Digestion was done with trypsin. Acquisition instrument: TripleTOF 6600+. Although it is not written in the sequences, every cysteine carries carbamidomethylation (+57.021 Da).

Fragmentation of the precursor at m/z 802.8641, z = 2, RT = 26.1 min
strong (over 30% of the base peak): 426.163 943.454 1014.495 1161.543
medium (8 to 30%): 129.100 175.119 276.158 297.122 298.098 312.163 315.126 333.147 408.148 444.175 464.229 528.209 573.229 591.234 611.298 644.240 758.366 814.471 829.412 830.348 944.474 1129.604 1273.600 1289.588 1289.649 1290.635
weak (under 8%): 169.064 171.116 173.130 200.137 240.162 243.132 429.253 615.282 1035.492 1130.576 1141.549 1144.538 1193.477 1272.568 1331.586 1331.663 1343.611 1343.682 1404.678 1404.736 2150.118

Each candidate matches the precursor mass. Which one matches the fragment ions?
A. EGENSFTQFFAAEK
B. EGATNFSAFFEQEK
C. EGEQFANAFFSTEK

C. Matched b and y ions stand at 1 for A, 1 for B and 10 for C.

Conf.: near certain, 99%
Peak assignments: 276.158 y2; 464.229 y4; 611.298 y5; 758.366 y6; 829.412 y7; 943.454 y8; 1014.495 y9; 1161.543 y10; 444.175 b4; 591.234 b5; 1144.538 y10-NH3; 1272.568 y11-NH3; 298.098 b3-H2O; 426.163 b4-H2O; 573.229 b5-H2O; 830.348 b8-NH3